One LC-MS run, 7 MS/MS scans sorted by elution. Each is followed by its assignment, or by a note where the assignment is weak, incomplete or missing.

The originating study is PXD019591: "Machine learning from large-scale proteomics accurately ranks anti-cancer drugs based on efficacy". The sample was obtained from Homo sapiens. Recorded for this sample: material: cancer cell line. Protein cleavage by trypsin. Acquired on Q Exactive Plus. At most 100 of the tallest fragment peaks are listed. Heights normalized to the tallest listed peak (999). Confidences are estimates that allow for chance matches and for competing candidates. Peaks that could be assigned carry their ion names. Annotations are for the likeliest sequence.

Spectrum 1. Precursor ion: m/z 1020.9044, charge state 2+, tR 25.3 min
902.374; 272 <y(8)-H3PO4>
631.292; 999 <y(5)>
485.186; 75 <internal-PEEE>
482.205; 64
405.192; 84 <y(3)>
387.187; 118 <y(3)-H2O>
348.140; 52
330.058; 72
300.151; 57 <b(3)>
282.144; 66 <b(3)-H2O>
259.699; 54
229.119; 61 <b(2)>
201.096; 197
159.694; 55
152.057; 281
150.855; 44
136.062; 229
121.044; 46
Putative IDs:
1. EVAENQQNQS[Phospho]SDPEEEK (low)
2. EVAENQQNQSS[Phospho]DPEEEK (low)
These differ only in where the modification sits.
From protein: Band 4.1-like protein 2 (EPB41L2, O43491); Location: 29-45; Neutral mass: 2039.794 Da

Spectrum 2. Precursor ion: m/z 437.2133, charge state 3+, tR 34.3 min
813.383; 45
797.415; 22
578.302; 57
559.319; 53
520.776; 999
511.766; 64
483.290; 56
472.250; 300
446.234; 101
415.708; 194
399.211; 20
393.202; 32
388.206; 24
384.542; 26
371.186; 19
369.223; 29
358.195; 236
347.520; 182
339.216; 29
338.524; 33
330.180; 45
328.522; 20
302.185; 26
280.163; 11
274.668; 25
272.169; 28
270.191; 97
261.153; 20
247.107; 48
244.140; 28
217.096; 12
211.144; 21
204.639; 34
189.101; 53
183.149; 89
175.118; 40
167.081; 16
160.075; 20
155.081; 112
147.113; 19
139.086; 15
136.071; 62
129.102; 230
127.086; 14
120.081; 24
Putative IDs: not identified
Neutral mass: 1308.618 Da

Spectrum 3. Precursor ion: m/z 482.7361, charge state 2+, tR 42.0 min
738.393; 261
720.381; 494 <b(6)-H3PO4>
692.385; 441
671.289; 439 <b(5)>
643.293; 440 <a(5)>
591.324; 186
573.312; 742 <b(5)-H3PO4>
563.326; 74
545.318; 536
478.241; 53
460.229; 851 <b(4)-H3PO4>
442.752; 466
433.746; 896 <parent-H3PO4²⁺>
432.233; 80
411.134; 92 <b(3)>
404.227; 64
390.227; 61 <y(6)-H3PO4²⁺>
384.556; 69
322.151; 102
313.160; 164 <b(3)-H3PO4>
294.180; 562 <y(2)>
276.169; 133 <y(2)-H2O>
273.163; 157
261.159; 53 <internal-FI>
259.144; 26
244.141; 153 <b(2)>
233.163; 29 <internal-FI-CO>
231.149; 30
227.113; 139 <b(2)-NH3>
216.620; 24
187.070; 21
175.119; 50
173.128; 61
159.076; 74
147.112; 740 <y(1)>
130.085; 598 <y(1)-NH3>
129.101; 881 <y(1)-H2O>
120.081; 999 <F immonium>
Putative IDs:
1. SRS[Phospho]FIFK (fairly high)
Matched intensity: 75%; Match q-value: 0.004; From protein: Dual adapter for phosphotyrosine and 3-phosphotyrosine and 3-phosphoinositide (DAPP1, Q9UN19); Location: 274-280; Neutral mass: 963.458 Da

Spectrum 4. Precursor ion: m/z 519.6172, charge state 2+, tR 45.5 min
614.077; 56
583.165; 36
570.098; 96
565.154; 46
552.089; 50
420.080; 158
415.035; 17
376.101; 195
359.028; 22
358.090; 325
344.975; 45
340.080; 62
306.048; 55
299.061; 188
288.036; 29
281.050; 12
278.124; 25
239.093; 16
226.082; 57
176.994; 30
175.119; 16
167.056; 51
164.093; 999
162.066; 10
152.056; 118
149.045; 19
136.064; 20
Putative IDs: none found
Neutral mass: 1037.220 Da

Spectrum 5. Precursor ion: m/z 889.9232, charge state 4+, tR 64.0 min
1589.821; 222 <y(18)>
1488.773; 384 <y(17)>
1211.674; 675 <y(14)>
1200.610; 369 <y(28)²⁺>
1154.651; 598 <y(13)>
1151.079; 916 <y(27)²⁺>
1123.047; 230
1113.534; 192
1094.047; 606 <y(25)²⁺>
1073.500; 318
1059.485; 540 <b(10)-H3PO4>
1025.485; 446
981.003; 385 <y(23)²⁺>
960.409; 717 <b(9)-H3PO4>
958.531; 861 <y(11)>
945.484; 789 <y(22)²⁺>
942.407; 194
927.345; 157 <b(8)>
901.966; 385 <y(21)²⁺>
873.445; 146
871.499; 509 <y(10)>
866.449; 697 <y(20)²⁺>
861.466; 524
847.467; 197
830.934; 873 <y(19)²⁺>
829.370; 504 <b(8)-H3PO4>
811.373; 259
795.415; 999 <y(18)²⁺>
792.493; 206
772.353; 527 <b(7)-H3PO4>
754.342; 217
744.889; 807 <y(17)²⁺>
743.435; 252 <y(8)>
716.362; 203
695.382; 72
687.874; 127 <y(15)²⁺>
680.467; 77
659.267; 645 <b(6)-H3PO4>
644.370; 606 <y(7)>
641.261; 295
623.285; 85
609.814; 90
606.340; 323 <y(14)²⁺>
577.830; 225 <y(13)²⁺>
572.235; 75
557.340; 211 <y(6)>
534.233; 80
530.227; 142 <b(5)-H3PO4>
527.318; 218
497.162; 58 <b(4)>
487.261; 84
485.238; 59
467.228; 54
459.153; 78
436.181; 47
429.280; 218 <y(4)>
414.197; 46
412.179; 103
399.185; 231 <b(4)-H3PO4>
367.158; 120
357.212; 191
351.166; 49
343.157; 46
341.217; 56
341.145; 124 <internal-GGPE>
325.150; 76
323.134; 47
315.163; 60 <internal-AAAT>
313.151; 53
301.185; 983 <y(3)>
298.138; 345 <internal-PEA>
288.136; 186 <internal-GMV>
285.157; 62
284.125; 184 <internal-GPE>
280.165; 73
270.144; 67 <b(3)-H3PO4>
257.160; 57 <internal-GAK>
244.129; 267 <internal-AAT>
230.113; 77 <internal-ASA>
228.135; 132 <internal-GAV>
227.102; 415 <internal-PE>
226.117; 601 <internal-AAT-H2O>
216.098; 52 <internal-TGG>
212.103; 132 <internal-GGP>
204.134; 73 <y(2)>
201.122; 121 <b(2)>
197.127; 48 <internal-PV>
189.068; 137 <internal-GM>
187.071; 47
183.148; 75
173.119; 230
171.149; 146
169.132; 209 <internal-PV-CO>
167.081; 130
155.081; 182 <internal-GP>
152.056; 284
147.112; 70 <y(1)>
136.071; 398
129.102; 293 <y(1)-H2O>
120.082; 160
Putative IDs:
1. SLS[Phospho]EMEIGMVVGGPEASAAATGGYGPVSGAVSGAKPGK (fairly high)
2. S[Phospho]LSEMEIGMVVGGPEASAAATGGYGPVSGAVSGAKPGK (very low)
These differ only in where the modification sits.
Matched intensity: 75%; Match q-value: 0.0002; From protein: Serum response factor (SRF, P11831); Location: 101-138; Neutral mass: 3555.664 Da

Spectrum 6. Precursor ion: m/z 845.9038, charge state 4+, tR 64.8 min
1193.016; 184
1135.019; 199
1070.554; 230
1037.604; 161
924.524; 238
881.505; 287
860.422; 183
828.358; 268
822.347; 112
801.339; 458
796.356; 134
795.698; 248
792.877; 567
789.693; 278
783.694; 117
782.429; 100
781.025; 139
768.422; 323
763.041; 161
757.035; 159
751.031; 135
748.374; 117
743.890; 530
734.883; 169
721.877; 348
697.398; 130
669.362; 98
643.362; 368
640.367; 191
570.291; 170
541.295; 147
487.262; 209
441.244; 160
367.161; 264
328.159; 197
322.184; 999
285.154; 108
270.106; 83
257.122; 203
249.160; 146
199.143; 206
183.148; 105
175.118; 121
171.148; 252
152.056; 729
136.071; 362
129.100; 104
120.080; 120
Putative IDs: no confident match
Neutral mass: 3379.586 Da

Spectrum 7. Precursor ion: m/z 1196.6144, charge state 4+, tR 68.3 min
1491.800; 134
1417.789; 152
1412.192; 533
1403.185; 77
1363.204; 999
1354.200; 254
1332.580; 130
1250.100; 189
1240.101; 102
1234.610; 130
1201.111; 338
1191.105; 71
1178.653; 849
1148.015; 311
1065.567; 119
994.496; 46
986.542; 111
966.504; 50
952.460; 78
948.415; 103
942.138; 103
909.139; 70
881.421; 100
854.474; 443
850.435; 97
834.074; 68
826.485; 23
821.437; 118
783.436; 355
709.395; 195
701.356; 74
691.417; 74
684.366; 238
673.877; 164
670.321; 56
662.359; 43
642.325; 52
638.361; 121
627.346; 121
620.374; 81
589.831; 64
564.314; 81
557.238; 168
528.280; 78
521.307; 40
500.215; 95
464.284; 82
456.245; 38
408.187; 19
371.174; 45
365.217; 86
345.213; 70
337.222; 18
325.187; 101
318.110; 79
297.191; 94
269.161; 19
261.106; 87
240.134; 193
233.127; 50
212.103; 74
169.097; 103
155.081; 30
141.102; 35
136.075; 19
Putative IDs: none found
Neutral mass: 4782.428 Da